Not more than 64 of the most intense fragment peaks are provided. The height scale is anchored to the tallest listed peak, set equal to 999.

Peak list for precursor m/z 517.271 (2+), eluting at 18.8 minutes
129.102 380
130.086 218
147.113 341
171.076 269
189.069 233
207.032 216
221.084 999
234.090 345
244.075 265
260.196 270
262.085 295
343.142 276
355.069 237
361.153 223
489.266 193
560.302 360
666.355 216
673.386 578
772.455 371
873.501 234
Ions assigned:
- y1-H2O, 129.102
- y1-NH3, 130.086
- y1, 147.113
- a2, 234.090
- b2-H2O, 244.075
- y2, 260.196
- b2, 262.085
- b3-H2O, 343.142
- b3, 361.153
- y4, 489.266
- y5, 560.302
- y6, 673.386
- y7, 772.455
- y8, 873.501
Candidates:
- C[Carbamidomethyl]TVLANDLK [very strong, 99%]
Elemental formula: C43H76N12O15S; Bond coverage: 7 of 8; Residues the ladder does not order: N6-D7

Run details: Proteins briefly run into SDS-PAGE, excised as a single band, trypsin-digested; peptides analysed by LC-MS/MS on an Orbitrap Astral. Recorded for this sample: material: biological traces on historical clothing; extract: SDS-PAGE single band, trypsin digest. The protease here was trypsin. Acquired on Orbitrap Astral.